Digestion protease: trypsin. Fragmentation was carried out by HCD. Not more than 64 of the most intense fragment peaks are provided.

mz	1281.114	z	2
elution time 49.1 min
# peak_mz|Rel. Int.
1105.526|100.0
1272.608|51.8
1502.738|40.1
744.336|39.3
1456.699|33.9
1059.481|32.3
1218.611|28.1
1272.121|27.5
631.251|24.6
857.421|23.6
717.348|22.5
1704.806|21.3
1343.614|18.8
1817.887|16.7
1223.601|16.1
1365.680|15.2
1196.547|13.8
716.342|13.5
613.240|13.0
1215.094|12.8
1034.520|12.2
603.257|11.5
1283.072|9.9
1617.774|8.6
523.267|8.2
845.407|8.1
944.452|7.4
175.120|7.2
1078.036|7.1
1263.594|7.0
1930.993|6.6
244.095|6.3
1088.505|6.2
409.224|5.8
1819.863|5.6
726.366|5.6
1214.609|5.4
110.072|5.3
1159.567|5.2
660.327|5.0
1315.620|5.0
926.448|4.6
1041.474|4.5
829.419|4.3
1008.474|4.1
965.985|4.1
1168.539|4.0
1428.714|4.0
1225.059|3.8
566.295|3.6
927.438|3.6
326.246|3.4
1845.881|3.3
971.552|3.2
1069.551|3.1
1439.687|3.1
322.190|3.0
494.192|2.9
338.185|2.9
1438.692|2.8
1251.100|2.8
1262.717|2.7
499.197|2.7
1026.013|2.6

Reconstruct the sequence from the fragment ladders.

The precursor's neutral mass is 2560.213 Da, given m/z 1281.114 and charge 2+.

Beginning at water plus a proton (19.018), read the y ions from the C-terminus:
y1 175.120: +156.102 = R
y2 322.190: +147.070 = F
y3 409.224: +87.034 = S
y4 523.267: +114.043 = N
y5 660.327: +137.060 = H
y6 717.348: +57.021 = G
y7 845.407: +128.059 = Q
y8 1008.474: +163.067 = Y
y9 1105.526: +97.052 = P
y10 1218.611: +113.085 = L/I
y11 1365.680: +147.069 = F
y12 1502.738: +137.058 = H
y13 1617.774: +115.036 = D
y14 1704.806: +87.032 = S
y15 1817.887: +113.081 = L/I
The last y ion falls 743.33 short of MH+, which corresponds to residues not identified by this step

The b series is read from the N-terminus and starts from a proton (1.007):
b2 244.095: +243.088 = a gap that fits D + Q, or E + N, or G + W (order open)
b4 494.192: +250.097 = a gap that fits S + Y (order open)
b5 631.251: +137.059 = H
b6 744.336: +113.085 = L/I
b7 857.421: +113.085 = L/I
b8 944.452: +87.031 = S
b9 1059.481: +115.029 = D
b10 1196.547: +137.066 = H
b11 1343.614: +147.067 = F
b12 1456.699: +113.085 = L/I

Putting the steps together: <243.088><250.097>HLLSDHFLPYQGHNSFR. This is not a full sequence. Mass does not tell L from I, so L stands for either.

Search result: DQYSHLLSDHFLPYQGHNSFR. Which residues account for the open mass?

DQ accounts for the 243.088 gap (calc. 243.086).
YS accounts for the 250.097 gap (calc. 250.095).
Calculated mass 2560.188 Da; observed 2560.213 Da.

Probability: 0.99
Fragment assignments:
  110.072 H immonium
  175.120 y1
  244.095 b2
  322.190 y2
  338.185 internal SHL
  409.224 y3
  494.192 b4
  523.267 y4
  603.257 a5
  613.240 b5-H2O
  631.251 b5
  660.327 y5
  716.342 a6
  717.348 y6
  744.336 b6
  845.407 y7
  857.421 b7
  926.448 b8-H2O
  944.452 b8
  965.985 y16^2
  1008.474 y8
  1026.013 y17-NH3^2
  1034.520 y17^2
  1041.474 b9-H2O
  1059.481 b9
  1078.036 y18^2
  1088.505 y9-NH3
  1105.526 y9
  1159.567 y19^2
  1196.547 b10
  1215.094 y20-NH3^2
  1218.611 y10
  1223.601 y20^2
  1272.608 p-NH3^2
  1315.620 a11
  1343.614 b11
  1365.680 y11
  1438.692 b12-H2O
  1439.687 b12-H2O 13C
  1456.699 b12
  1502.738 y12
  1617.774 y13
  1704.806 y14
  1817.887 y15